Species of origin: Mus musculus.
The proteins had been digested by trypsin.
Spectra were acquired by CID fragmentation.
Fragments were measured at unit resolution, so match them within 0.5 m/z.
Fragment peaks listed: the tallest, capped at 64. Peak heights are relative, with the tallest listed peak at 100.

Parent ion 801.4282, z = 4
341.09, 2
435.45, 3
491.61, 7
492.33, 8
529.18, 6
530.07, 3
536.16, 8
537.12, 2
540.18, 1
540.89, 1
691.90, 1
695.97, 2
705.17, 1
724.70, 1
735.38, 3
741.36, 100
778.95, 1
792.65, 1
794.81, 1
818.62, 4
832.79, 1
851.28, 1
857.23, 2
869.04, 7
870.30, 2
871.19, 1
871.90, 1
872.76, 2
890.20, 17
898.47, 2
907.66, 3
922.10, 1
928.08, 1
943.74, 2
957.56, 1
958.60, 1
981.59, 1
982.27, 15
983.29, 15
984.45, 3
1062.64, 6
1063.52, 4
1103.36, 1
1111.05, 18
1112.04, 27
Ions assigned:
mz,ion
536.16,y2 +C(+57.02)K(+229.16)
1111.05,y15^2
741.36,y15^3
529.18,b3 +(+229.16)-DAI
982.27,b7
537.12,y2 iso1
Peptide: (+229.16)-DAIPENLPPLTADFAEDK(+229.16)D(+57.02)VC(+57.02)K(+229.16) 10% / (+229.16)-DAIPENLPPLTADFAED(+57.02)K(+229.16)DVC(+57.02)K(+229.16) 10% / (+229.16)-DAIPENLPPLTADFAE(+57.02)DK(+229.16)DVC(+57.02)K(+229.16) 10% / (+229.16)-DAIPENLPPLTAD(+57.02)FAEDK(+229.16)DVC(+57.02)K(+229.16) 5%
The fragments leave the site open.
Neutral mass: 3201.684 Da